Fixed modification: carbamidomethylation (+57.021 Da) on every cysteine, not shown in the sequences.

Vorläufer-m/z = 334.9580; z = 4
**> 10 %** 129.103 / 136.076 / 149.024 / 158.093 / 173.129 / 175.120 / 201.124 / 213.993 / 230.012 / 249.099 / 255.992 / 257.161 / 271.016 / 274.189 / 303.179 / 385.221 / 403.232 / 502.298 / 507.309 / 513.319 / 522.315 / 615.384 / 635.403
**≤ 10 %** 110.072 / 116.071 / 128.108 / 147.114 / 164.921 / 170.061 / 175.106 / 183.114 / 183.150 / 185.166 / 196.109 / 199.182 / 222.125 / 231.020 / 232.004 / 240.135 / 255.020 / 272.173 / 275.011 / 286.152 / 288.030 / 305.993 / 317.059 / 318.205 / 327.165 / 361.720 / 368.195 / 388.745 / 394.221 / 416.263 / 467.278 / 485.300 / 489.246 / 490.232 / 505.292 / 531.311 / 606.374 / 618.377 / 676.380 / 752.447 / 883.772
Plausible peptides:
#1 SIKKQHLVEVR - high
Modifications: none
Elemental formula: C59H105N19O16
Mass error: +3.2 ppm
Intensity explained: 56%
Cleavages seen: 7 of 10
Measured neutral mass: 1335.803 Da
Order not shown by the fragments: S1-I2, K3-Q5
Annotated peaks: 110.072 -> H immonium, 158.093 -> y1-NH3, 173.129 -> a2, 175.120 -> y1, 183.114 -> b2-H2O, 201.124 -> b2, 257.161 -> y2-NH3, 274.189 -> y2, 361.720 -> b6++, 385.221 -> y3-H2O, 394.221 -> KQH internal, 403.232 -> y3, 502.298 -> y4, 507.309 -> KQHL internal, 522.315 -> KKQH internal, 615.384 -> y5, 752.447 -> y6

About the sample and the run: The biological material was derived from Homo sapiens. Digestion protease: trypsin. The spectra were recorded with HCD fragmentation.